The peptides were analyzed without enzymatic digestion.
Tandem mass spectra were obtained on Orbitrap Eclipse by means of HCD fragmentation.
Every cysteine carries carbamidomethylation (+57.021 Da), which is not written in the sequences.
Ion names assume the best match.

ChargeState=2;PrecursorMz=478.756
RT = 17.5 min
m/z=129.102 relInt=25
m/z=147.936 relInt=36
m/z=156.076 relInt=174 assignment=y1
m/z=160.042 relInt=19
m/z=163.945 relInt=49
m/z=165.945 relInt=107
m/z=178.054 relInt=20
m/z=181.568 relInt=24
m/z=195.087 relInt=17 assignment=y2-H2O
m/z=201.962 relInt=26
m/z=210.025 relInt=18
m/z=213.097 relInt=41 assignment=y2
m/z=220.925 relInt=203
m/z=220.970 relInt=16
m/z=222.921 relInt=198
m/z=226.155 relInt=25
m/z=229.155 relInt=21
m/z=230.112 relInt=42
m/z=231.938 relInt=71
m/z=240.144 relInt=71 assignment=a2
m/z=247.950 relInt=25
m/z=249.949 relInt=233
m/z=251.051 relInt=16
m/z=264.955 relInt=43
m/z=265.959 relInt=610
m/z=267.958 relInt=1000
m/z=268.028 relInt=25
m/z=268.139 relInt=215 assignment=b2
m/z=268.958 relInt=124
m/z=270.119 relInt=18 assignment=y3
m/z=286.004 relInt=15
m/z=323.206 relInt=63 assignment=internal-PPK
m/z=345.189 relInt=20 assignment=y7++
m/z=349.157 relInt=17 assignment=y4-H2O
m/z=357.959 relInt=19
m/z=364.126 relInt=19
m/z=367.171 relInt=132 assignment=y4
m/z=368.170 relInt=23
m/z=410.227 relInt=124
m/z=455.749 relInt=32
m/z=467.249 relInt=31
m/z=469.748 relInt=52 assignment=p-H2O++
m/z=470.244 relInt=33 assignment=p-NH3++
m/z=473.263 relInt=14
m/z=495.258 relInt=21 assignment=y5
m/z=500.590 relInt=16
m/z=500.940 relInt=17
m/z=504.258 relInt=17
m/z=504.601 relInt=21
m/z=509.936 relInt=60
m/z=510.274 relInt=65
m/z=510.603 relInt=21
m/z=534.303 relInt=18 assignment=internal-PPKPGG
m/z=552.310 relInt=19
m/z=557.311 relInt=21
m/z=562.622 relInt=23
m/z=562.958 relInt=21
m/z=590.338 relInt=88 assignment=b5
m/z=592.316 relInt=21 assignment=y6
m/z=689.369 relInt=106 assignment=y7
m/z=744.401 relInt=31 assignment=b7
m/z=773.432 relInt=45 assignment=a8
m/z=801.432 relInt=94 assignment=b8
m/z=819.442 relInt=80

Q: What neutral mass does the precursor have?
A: Neutral mass = 2 × (m/z − 1.00728) = 955.497 Da.

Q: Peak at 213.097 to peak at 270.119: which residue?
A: Between the peaks lies a gap of 57.022, matching glycine (G), for which the residue mass is 57.021.

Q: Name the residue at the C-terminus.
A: Histidine (H)

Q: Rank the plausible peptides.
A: (pyro)-QRPPKPGGH
Certainty: very high, 99%

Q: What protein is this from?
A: Proline-rich protein 4 (PRR4, Q16378), residues 71 to 79.

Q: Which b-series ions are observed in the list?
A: b2, b5, b7 and b8.

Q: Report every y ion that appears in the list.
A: y1, y2, y3, y4, y5, y6 and y7.

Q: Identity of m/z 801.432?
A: Ion b8 is the peak at m/z 801.432: the first 8 residues (QRPPKPGG), charge 1+.